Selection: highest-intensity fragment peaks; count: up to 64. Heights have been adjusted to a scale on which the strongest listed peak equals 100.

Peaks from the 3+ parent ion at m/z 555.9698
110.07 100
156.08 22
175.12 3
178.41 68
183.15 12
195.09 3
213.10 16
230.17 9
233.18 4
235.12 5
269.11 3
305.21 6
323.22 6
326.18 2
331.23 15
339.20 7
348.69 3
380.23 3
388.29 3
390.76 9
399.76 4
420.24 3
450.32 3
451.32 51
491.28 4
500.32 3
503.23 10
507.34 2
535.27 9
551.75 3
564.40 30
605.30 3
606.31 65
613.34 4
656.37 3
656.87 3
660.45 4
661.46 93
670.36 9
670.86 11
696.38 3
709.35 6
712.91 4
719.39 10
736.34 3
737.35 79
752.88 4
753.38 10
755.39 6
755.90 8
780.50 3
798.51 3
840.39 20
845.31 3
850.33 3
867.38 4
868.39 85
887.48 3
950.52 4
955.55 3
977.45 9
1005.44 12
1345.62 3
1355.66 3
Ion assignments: 451.32 is y1, 564.40 is y2, 661.46 is y3, 331.23 is y3 2+, 798.51 is y4, 399.76 is y4 2+, 491.28 is b2, 606.31 is b3, 737.35 is b4, 868.39 is b5, 1005.44 is b6, 503.23 is b6 2+, 551.75 is b7 2+, 780.50 is y4-H2O, 709.35 is a4, 840.39 is a5, 977.45 is a6, 235.12 is int(HP), 269.11 is int(MH), 110.07 is Imm-H, 305.21 is tag ion
Rank 1: (tmtpro)-GEDMMHPLK(tmtpro), almost certain
PTMs: a TMTpro tag on the N-terminus and a TMTpro tag on K9; Elemental formula: C60[13C]14H122N14[15N]4O20S2; Mass error: +0.0 ppm; Bonds covered: 7 of 8; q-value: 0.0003; From protein: DnaJ homolog subfamily A member 2 (DNAJA2, O60884); Measured neutral mass: 1664.888 Da

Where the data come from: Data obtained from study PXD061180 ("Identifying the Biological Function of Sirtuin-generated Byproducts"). This one is from Homo sapiens. Experimental condition: strain: HCT116; material: cell lysate; extract: soluble fraction after 48-58 °C heat gradient; multiplexed treatments: water control, O-acetyl-ADP-ribose, ADP-ribose, nicotinamide, NAD, AMP (1 mM each). Digestion of the proteins employed trypsin. For these measurements the instrument was Orbitrap Fusion Lumos and fragmentation was done by HCD.